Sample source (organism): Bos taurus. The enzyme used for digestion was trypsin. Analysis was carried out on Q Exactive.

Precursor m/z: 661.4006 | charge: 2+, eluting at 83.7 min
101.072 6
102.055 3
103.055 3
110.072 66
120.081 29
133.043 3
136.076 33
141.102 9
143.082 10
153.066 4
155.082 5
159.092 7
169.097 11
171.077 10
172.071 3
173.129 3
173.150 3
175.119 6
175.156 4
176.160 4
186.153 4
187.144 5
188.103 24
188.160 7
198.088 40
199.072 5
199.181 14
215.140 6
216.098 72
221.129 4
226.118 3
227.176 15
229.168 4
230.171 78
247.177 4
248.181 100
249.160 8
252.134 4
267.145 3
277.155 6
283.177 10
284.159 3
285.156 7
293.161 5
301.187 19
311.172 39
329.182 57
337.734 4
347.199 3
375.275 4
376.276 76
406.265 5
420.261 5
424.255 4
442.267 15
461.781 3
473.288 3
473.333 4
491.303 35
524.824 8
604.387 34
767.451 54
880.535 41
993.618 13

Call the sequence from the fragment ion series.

The precursor ion at m/z 661.4006 carries charge 2+, so its neutral mass is 1320.787 Da.

y ladder, read from the C-terminal end, beginning with water plus a proton (19.018):
y1 376.276: +357.258 = K(+229.16)
y2 491.303: +115.027 = D
y3 604.387: +113.084 = L/I
y4 767.451: +163.064 = Y
y5 880.535: +113.084 = L/I
y6 993.618: +113.083 = L/I
Remainder from the last y ion to MH+: 328.18 = a gap (residues unknown)

Starting from a proton (1.007), the b series reads from the N-terminus:
b2 216.098: +215.091 = a mass that would fit N + T, or Q + S
b3 329.182: +113.084 = L/I
b4 442.267: +113.085 = L/I

Sequence with mass gaps: {215.091}LLLYLDK[TMT6plex]. Leu and Ile weigh the same, so both are written L.

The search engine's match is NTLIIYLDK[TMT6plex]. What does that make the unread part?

The gap of 215.091 is NT, calculated 215.091.
Whole peptide: calculated 1320.786 Da, measured 1320.787.

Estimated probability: 99%
Fragment annotation: 376.276 [y1] | 491.303 [y2] | 604.387 [y3] | 767.451 [y4] | 880.535 [y5] | 993.618 [y6] | 216.098 [b2] | 329.182 [b3] | 442.267 [b4] | 473.288 [y2-18] | 198.088 [b2-18] | 199.072 [b2-17] | 311.172 [b3-18] | 424.255 [b4-18] | 188.103 [a2] | 301.187 [a3] | 187.144 [internal TL-28] | 199.181 [internal LI-28] | 215.140 [internal TL] | 227.176 [internal LI] | 249.160 [internal IY-28] | 277.155 [internal IY] | 136.076 [Y immonium] | 230.171 [whole tag]